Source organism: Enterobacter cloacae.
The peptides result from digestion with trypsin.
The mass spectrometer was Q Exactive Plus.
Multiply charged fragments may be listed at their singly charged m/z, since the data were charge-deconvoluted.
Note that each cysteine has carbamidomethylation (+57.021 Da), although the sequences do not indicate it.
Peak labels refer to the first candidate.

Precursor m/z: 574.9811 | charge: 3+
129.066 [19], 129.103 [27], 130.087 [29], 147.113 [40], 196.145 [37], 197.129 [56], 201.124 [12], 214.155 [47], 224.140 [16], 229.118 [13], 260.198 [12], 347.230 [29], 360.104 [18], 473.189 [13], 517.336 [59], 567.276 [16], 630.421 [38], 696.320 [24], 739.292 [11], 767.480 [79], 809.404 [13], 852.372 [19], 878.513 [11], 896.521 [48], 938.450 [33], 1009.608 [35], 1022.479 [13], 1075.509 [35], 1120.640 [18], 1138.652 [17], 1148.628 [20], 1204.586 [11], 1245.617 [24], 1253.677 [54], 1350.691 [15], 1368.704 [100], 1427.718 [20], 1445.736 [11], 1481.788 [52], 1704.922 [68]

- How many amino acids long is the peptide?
  It has 15 residues.

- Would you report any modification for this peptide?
  No.

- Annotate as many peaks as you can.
  129.103 [y1-H2O], 130.087 [y1-NH3], 147.113 [y1], 201.124 [internal IS], 214.155 [a2], 224.140 [b2-H2O], 229.118 [internal LD], 260.198 [y2], 347.230 [y3], 360.104 [internal DDE], 473.189 [internal LDDE], 517.336 [y5], 567.276 [b5-H2O], 630.421 [y6], 696.320 [b6-H2O], 767.480 [y7], 809.404 [b7-H2O], 878.513 [y8-H2O], 896.521 [y8], 938.450 [b8-H2O], 1009.608 [y9], 1075.509 [b9-H2O], 1120.640 [y10-H2O], 1138.652 [y10], 1245.617 [b11-H2O], 1253.677 [y11], 1350.691 [y12-H2O], 1368.704 [y12], 1445.736 [b13-H2O], 1481.788 [y13]

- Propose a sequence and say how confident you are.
  QILDDELEHIGISLK 99%

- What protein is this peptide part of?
  GTP pyrophosphokinase (TUM16652_19980, A0ABD0BTE5), residues 509 to 523 (shared; other genes: 7).